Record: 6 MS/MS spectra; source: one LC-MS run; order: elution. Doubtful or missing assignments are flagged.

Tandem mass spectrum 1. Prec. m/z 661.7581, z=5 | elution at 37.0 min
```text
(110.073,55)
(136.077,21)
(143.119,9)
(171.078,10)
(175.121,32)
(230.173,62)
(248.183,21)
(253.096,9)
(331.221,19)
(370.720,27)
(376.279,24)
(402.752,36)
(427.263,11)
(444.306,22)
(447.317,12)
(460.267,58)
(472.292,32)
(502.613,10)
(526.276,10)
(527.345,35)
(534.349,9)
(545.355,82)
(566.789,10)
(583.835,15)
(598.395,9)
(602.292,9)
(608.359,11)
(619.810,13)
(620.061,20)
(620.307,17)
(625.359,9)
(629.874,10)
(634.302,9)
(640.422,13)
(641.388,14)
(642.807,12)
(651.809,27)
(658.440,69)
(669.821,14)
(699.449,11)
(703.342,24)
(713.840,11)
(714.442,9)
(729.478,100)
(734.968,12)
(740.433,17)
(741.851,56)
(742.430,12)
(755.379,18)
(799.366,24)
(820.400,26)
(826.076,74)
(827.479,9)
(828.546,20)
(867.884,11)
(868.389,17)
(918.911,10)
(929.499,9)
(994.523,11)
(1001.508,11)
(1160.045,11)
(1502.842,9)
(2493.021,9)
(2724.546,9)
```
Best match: (tmt)-TITIAVPDK(tmt)ATHDGSSC(cam)GDDRNSAK(tmt) with an M+1 precursor
Posterior probability: 99%
Elemental formula: C129[13C]12H234N37[15N]3O48S
Peak identities:
```text
(110.073,55) immonium H
(136.077,21) none
(143.119,9) none
(171.078,10) none
(175.121,32) none
(230.173,62) tag ion
(248.183,21) none
(253.096,9) int(HD)
(331.221,19) b1
(370.720,27) none
(376.279,24) y1
(402.752,36) y5 2+
(427.263,11) none
(444.306,22) b2
(447.317,12) y2
(460.267,58) y6 2+
(472.292,32) none
(502.613,10) none
(526.276,10) none
(527.345,35) b3-H2O
(534.349,9) y3
(545.355,82) b3
(566.789,10) none
(583.835,15) none
(598.395,9) none
(602.292,9) none
(608.359,11) none
(619.810,13) none
(620.061,20) none
(620.307,17) none
(625.359,9) none
(629.874,10) none
(634.302,9) none
(640.422,13) none
(641.388,14) int(PDK(tmt)A)
(642.807,12) none
(651.809,27) none
(658.440,69) b4
(669.821,14) y10 2+
(699.449,11) b9 2+
(703.342,24) none
(713.840,11) none
(714.442,9) none
(729.478,100) b5
(734.968,12) b10 2+
(740.433,17) none
(741.851,56) y12 2+
(742.430,12) none
(755.379,18) y17 3+
(799.366,24) y13 2+
(820.400,26) none
(826.076,74) y19 3+
(827.479,9) none
(828.546,20) b6
(867.884,11) none
(868.389,17) none
(918.911,10) none
(929.499,9) none
(994.523,11) none
(1001.508,11) none
(1160.045,11) none
(1502.842,9) none
(2493.021,9) none
(2724.546,9) none
```

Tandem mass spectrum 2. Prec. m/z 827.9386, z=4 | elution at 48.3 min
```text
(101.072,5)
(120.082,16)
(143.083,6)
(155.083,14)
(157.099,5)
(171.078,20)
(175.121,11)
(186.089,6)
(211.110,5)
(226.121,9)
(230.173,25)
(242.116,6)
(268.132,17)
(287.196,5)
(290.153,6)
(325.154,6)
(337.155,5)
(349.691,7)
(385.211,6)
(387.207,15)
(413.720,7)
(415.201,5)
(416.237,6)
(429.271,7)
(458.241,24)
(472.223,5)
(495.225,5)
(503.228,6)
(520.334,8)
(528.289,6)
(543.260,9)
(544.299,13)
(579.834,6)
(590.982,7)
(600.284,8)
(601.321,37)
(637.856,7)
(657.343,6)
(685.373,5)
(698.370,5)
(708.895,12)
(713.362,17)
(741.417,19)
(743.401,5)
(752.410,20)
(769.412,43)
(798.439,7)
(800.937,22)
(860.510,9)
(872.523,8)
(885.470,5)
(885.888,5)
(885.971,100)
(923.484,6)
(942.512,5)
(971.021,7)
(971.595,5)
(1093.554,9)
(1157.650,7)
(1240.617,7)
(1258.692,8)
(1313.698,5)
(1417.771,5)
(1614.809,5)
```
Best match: (tmt)-GEQGPAGPP(ox)GFQGLP(ox)GPSGTTGEVGK(tmt)PGER
Posterior probability: 70%
Peak identities:
```text
(101.072,5) immonium Q
(120.082,16) immonium F
(143.083,6) int(P(ox)G-CO)
(155.083,14) int(GP)
(157.099,5) int(VG)
(171.078,20) int(P(ox)G)
(175.121,11) y1
(186.089,6) int(QG)
(211.110,5) int(PP(ox))
(226.121,9) int(GPA)
(230.173,25) tag ion
(242.116,6) int(GPS)
(268.132,17) int(GPP(ox))
(287.196,5) b1
(290.153,6) none
(325.154,6) int(GPP(ox)G)
(337.155,5) none
(349.691,7) none
(385.211,6) none
(387.207,15) none
(413.720,7) none
(415.201,5) int(PP(ox)GF)
(416.237,6) b2
(429.271,7) none
(458.241,24) y4
(472.223,5) none
(495.225,5) none
(503.228,6) int(P(ox)GFQG)
(520.334,8) none
(528.289,6) none
(543.260,9) int(PP(ox)GFQ)
(544.299,13) b3
(579.834,6) none
(590.982,7) y16 3+
(600.284,8) int(PP(ox)GFQG)
(601.321,37) b4
(637.856,7) none
(657.343,6) none
(685.373,5) none
(698.370,5) b5
(708.895,12) y12 2+
(713.362,17) none
(741.417,19) a6
(743.401,5) y13-H2O 2+
(752.410,20) y13 2+
(769.412,43) b6
(798.439,7) none
(800.937,22) y14 2+
(860.510,9) none
(872.523,8) y6
(885.470,5) none
(885.888,5) none
(885.971,100) y16 2+
(923.484,6) b8
(942.512,5) y17 2+
(971.021,7) y18 2+
(971.595,5) y7
(1093.554,9) b10
(1157.650,7) y9
(1240.617,7) b11
(1258.692,8) y10
(1313.698,5) none
(1417.771,5) none
(1614.809,5) none
```

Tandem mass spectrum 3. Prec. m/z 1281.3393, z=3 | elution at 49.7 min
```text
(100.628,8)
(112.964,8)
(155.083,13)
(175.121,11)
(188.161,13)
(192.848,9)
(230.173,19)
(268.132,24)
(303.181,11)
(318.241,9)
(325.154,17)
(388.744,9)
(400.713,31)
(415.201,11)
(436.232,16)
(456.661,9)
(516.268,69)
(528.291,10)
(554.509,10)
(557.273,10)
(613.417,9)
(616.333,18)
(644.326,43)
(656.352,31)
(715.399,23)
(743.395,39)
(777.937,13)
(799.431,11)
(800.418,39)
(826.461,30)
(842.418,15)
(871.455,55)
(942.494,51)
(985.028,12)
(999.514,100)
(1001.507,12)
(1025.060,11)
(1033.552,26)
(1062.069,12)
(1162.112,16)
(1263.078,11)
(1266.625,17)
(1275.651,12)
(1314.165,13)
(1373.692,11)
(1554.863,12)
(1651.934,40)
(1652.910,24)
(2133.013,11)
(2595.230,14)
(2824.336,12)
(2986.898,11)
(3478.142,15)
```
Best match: (tmt)-GNDGAVGAAGPP(ox)GPTGPTGPP(ox)GFPGAVGAK(tmt)GEAGPQGAR
Posterior probability: 65%
Peak identities:
```text
(100.628,8) none
(112.964,8) none
(155.083,13) int(GP)
(175.121,11) y1
(188.161,13) none
(192.848,9) none
(230.173,19) tag ion
(268.132,24) int(GPP(ox))
(303.181,11) y3
(318.241,9) none
(325.154,17) int(GPP(ox)G)
(388.744,9) none
(400.713,31) none
(415.201,11) int(PP(ox)GF)
(436.232,16) none
(456.661,9) none
(516.268,69) b3
(528.291,10) y5
(554.509,10) none
(557.273,10) none
(613.417,9) none
(616.333,18) a5
(644.326,43) b5
(656.352,31) y7
(715.399,23) a6
(743.395,39) b6
(777.937,13) y15 2+
(799.431,11) none
(800.418,39) b7
(826.461,30) y16 2+
(842.418,15) y9
(871.455,55) b8
(942.494,51) b9
(985.028,12) y19 2+
(999.514,100) b10
(1001.507,12) none
(1025.060,11) y20-NH3 2+
(1033.552,26) y20 2+
(1062.069,12) y21 2+
(1162.112,16) none
(1263.078,11) none
(1266.625,17) b13
(1275.651,12) prec-NH3 3+
(1314.165,13) none
(1373.692,11) none
(1554.863,12) y15
(1651.934,40) y16
(1652.910,24) none
(2133.013,11) none
(2595.230,14) none
(2824.336,12) none
(2986.898,11) none
(3478.142,15) none
```

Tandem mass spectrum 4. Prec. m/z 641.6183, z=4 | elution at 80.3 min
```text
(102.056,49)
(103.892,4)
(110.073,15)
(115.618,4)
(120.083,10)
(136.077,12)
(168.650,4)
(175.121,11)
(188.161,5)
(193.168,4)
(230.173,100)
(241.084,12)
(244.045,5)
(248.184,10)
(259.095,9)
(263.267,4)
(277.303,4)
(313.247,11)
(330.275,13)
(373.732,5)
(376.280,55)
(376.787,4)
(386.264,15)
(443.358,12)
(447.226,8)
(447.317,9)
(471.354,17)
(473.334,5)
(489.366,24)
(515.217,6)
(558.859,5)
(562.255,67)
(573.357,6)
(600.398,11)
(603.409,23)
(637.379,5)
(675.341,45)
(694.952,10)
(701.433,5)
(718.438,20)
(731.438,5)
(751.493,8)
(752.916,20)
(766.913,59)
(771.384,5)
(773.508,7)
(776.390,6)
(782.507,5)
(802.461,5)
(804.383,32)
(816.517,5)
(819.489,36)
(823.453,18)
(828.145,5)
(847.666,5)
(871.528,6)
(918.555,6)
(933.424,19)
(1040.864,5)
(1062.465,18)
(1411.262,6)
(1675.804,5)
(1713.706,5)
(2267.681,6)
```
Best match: (tmt)-C(cam)GDLEEELK(tmt)IVTN(deam)NLK(tmt)
Posterior probability: 95%
Elemental formula: C103[13C]12H194N23[15N]3O36S
Peak identities:
```text
(102.056,49) immonium E
(103.892,4) none
(110.073,15) none
(115.618,4) none
(120.083,10) none
(136.077,12) none
(168.650,4) none
(175.121,11) none
(188.161,5) none
(193.168,4) none
(230.173,100) tag ion
(241.084,12) int(EE-H2O)
(244.045,5) none
(248.184,10) none
(259.095,9) int(EE)
(263.267,4) none
(277.303,4) none
(313.247,11) none
(330.275,13) none
(373.732,5) none
(376.280,55) y1
(376.787,4) none
(386.264,15) none
(443.358,12) none
(447.226,8) b2
(447.317,9) none
(471.354,17) y2-H2O
(473.334,5) none
(489.366,24) y2
(515.217,6) none
(558.859,5) none
(562.255,67) b3
(573.357,6) none
(600.398,11) int(ELK(tmt))
(603.409,23) y3
(637.379,5) none
(675.341,45) b4
(694.952,10) y8 2+
(701.433,5) none
(718.438,20) y4
(731.438,5) none
(751.493,8) y9 2+
(752.916,20) none
(766.913,59) b9 2+
(771.384,5) none
(773.508,7) none
(776.390,6) a5
(782.507,5) none
(802.461,5) y5-NH3
(804.383,32) b5
(816.517,5) none
(819.489,36) y5
(823.453,18) b10 2+
(828.145,5) none
(847.666,5) none
(871.528,6) y11-H2O 2+
(918.555,6) y6
(933.424,19) b6
(1040.864,5) none
(1062.465,18) b7
(1411.262,6) none
(1675.804,5) none
(1713.706,5) none
(2267.681,6) none
```

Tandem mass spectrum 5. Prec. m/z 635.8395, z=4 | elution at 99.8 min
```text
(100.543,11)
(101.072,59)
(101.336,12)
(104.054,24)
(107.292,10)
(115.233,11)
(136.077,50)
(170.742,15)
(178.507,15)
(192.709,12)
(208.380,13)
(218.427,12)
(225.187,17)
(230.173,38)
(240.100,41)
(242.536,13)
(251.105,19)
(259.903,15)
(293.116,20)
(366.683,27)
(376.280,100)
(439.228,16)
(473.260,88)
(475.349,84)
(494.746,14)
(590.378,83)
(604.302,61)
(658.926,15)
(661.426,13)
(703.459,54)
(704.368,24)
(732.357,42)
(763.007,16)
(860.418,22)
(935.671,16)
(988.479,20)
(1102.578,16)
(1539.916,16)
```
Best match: (tmt)-DQMQQQLSDYEQLLDVK(tmt) with an M+1 precursor
Posterior probability: 98%
Elemental formula: C104[13C]8H181N25[15N]2O37S
Peak identities:
```text
(100.543,11) none
(101.072,59) immonium Q
(101.336,12) none
(104.054,24) immonium M
(107.292,10) none
(115.233,11) none
(136.077,50) immonium Y
(170.742,15) none
(178.507,15) none
(192.709,12) none
(208.380,13) none
(218.427,12) none
(225.187,17) none
(230.173,38) tag ion
(240.100,41) none
(242.536,13) none
(251.105,19) none
(259.903,15) none
(293.116,20) int(YE)
(366.683,27) none
(376.280,100) y1
(439.228,16) none
(473.260,88) b2
(475.349,84) y2
(494.746,14) none
(590.378,83) y3
(604.302,61) b3
(658.926,15) none
(661.426,13) none
(703.459,54) y4
(704.368,24) a4
(732.357,42) b4
(763.007,16) none
(860.418,22) b5
(935.671,16) none
(988.479,20) b6
(1102.578,16) none
(1539.916,16) none
```

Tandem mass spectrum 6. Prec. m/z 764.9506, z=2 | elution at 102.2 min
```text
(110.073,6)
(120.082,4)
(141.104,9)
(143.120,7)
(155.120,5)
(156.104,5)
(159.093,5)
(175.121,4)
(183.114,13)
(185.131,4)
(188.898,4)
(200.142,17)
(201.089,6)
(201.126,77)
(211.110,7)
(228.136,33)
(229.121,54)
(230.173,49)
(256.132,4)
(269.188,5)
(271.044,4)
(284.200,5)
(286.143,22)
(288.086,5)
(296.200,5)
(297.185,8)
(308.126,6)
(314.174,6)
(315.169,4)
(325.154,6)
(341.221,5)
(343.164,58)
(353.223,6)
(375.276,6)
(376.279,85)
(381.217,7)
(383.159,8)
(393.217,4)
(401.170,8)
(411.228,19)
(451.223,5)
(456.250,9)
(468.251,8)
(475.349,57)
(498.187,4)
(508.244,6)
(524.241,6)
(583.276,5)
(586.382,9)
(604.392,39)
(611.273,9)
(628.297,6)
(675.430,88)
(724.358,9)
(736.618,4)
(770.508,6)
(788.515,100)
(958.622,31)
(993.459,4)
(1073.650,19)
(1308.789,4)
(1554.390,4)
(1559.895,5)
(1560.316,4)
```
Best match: DLNLDGIIAEVK(tmt)
Posterior probability: 99%
Elemental formula: C65[13C]4H118N15[15N]O22
Peak identities:
```text
(110.073,6) none
(120.082,4) none
(141.104,9) none
(143.120,7) none
(155.120,5) none
(156.104,5) none
(159.093,5) none
(175.121,4) none
(183.114,13) none
(185.131,4) int(IA)
(188.898,4) none
(200.142,17) int(LN-CO)
(201.089,6) int(AE)
(201.126,77) a2
(211.110,7) b2-H2O
(228.136,33) int(LN)
(229.121,54) b2
(230.173,49) tag ion
(256.132,4) none
(269.188,5) none
(271.044,4) none
(284.200,5) int(GII)
(286.143,22) int(LDG)
(288.086,5) none
(296.200,5) none
(297.185,8) none
(308.126,6) none
(314.174,6) int(IAE)
(315.169,4) a3
(325.154,6) b3-H2O
(341.221,5) int(LNL)
(343.164,58) b3
(353.223,6) none
(375.276,6) none
(376.279,85) y1
(381.217,7) none
(383.159,8) none
(393.217,4) none
(401.170,8) none
(411.228,19) none
(451.223,5) none
(456.250,9) b4
(468.251,8) none
(475.349,57) y2
(498.187,4) none
(508.244,6) none
(524.241,6) none
(583.276,5) none
(586.382,9) y3-H2O
(604.392,39) y3
(611.273,9) b6-NH3
(628.297,6) b6
(675.430,88) y4
(724.358,9) b7-NH3
(736.618,4) none
(770.508,6) y5-H2O
(788.515,100) y5
(958.622,31) y7
(993.459,4) none
(1073.650,19) y8
(1308.789,4) none
(1554.390,4) none
(1559.895,5) none
(1560.316,4) none
```

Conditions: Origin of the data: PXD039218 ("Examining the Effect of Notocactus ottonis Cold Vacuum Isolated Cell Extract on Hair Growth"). Topical application of a cactus (Notocactus ottonis) cell extract, minoxidil (positive control) or vehicle was tested for hair growth in mice. Back skin was sampled at 1, 2 and 3 weeks for TMT-based proteomics. Sample conditions: organism: Mus musculus; material: skin; treatment: vehicle (propylene glycol, ethanol, water); time: 1 week; fraction: 4. Digestion enzyme: trypsin. Mass spectrometer: Q Exactive. Fragmentation method: HCD.